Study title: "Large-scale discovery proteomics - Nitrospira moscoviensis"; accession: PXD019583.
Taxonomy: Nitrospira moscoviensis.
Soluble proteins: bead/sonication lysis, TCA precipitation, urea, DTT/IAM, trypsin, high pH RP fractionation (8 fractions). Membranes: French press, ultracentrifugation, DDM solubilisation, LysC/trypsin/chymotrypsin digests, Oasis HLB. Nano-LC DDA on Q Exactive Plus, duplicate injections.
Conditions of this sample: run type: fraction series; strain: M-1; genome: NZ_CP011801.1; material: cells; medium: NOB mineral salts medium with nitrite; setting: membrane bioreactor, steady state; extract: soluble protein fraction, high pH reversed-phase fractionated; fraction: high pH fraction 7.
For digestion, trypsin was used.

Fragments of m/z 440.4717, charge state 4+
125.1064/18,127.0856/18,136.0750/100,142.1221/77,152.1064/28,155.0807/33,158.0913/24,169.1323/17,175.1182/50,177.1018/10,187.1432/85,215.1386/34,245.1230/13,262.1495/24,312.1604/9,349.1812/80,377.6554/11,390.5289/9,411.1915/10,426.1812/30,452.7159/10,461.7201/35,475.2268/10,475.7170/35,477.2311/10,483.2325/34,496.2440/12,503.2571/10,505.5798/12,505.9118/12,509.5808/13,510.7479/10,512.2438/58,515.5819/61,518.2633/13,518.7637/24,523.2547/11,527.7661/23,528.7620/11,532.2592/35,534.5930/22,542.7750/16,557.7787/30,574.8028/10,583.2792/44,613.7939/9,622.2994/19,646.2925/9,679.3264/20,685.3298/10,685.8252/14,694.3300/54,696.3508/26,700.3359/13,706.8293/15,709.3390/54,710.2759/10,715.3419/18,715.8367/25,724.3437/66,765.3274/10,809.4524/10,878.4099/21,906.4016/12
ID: LTPGFEAPVLLAYSSR and a calcium ion in place of two protons (+37.947 Da), position not fixed by the fragments
Assignment confidence: good
Source protein: Glutamine synthetase (glnA, A0A0K2G9R8)
Position in protein: 321-336
Peak assignments:
Y immonium: 136.0750
y1-NH3+: 158.0913
y1+: 175.1182
a2+: 187.1432
b2+: 215.1386
y2-NH3+: 245.1230
y2+: 262.1495
y3+: 349.1812
y4+: 512.2438
y5+: 583.2792
y11++: 622.2994
y13-H2O++: 715.3419
y13-NH3++: 715.8367
y13++: 724.3437
y7+: 809.4524